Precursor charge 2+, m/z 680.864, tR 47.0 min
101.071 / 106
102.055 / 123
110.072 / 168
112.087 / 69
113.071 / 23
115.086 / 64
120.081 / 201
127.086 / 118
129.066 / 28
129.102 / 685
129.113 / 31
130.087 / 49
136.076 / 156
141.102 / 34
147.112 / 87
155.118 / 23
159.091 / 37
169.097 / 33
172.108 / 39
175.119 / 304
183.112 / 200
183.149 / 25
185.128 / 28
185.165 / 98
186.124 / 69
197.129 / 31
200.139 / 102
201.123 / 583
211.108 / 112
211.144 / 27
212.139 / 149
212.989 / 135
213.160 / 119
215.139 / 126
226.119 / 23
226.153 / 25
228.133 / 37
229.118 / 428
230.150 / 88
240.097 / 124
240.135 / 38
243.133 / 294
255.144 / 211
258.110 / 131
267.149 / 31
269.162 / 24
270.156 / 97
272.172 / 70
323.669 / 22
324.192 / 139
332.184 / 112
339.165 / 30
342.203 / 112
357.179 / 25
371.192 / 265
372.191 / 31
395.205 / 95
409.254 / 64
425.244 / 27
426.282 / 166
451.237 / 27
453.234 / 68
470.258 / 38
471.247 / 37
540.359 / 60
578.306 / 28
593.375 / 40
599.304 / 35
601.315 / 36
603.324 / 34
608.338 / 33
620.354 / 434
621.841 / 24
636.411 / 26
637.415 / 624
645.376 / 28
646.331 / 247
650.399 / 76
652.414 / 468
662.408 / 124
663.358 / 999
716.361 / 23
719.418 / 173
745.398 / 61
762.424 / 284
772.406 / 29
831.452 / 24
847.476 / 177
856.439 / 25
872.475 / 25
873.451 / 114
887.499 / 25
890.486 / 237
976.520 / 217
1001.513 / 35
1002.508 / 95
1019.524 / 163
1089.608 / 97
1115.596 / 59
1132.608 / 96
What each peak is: 175.119: y1; 395.205: y3; 663.358: y5; 332.184: y5(2+); 762.424: y6; 890.486: y7; 1019.524: y8; 1132.608: y9; 229.118: b2; 342.203: b3; 471.247: b4; 599.304: b5; 646.331: y5-NH3; 323.669: y5-NH3(2+); 745.398: y6-NH3; 873.451: y7-NH3; 1001.513: y8-H2O; 1002.508: y8-NH3; 1115.596: y9-NH3; 211.108: b2-H2O; 324.192: b3-H2O; 453.234: b4-H2O; 102.055: a1; 201.123: a2; 339.165: internal-EQV-H2O; 357.179: internal-EQV; 371.192: internal-LEQ; 470.258: internal-VLEQ; 101.071: imm. Q; 112.087: imm. R-NH3; 129.113: imm. R; 136.076: imm. Y
Candidates:
1. EVLEQVPK(+43.01)GYR - 0.90
Chemical formula: C60H97N17O19
Matched intensity: 43%
Bonds covered: 7 of 10
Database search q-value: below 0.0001
Protein match: Serine-threonine/tyrosine-protein kinase catalytic domain-containing protein (DPMN_083916, A0A9D3YC84)
Precursor neutral mass: 1359.713 Da
Stretches of unproven order: E1-V2, P7-K8, G9-Y10

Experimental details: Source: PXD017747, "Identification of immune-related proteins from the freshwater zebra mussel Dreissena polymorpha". The sample under study is from Dreissena polymorpha. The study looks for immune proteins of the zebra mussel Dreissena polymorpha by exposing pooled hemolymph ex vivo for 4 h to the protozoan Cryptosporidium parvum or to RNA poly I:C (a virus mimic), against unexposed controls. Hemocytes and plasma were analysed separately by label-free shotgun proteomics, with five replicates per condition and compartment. Protease used: trypsin. Tandem mass spectra were obtained on Q Exactive HF.